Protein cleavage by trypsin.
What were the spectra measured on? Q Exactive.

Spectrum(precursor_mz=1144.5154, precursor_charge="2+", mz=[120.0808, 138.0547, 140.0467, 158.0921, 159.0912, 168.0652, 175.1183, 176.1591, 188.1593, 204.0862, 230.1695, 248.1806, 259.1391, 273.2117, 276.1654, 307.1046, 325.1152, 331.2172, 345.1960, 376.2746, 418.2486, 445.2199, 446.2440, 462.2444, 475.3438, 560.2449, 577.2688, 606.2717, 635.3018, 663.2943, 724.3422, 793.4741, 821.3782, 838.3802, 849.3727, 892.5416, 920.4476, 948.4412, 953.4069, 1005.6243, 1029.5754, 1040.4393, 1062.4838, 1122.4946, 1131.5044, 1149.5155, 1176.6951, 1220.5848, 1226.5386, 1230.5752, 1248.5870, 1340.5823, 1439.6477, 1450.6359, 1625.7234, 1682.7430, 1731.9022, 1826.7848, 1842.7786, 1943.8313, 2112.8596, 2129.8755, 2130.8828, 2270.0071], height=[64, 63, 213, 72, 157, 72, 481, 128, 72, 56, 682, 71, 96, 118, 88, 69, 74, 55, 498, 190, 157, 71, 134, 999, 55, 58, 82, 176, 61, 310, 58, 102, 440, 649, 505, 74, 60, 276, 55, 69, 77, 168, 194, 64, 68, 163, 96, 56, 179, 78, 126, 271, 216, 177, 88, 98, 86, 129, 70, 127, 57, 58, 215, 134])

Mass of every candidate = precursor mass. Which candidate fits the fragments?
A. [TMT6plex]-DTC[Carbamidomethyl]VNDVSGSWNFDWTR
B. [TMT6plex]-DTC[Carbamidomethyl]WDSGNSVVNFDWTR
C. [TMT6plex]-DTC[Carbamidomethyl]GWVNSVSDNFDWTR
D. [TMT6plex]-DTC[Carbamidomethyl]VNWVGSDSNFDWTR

Candidate C: [TMT6plex]-DTC[Carbamidomethyl]GWVNSVSDNFDWTR.

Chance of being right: 99%
Annotation: 120.08 imm F | 158.09 y1-NH3 | 159.09 imm W | 175.12 y1 | 230.17 cleaved tag | 259.14 y2-NH3 | 276.17 y2 | 345.20 b1 | 418.25 a2 | 445.22 y3-NH3 | 446.24 b2 | 462.24 y3 | 560.24 y4-NH3 | 577.27 y4 | 606.27 b3 | 635.30 a4 | 663.29 b4 | 724.34 y5 | 821.38 a5 | 838.38 y6 | 849.37 b5 | 920.45 a6 | 948.44 b6 | 953.41 y7 | 1040.44 y8 | 1062.48 b7 | 1131.50 b8-H2O | 1149.52 b8 | 1220.58 a9 | 1226.54 y10 | 1230.58 b9-H2O | 1248.59 b9 | 1340.58 y11 | 1439.65 y12 | 1450.64 b11 | 1625.72 y13 | 1682.74 y14 | 1826.78 b14 | 1842.78 y15 | 1943.83 y16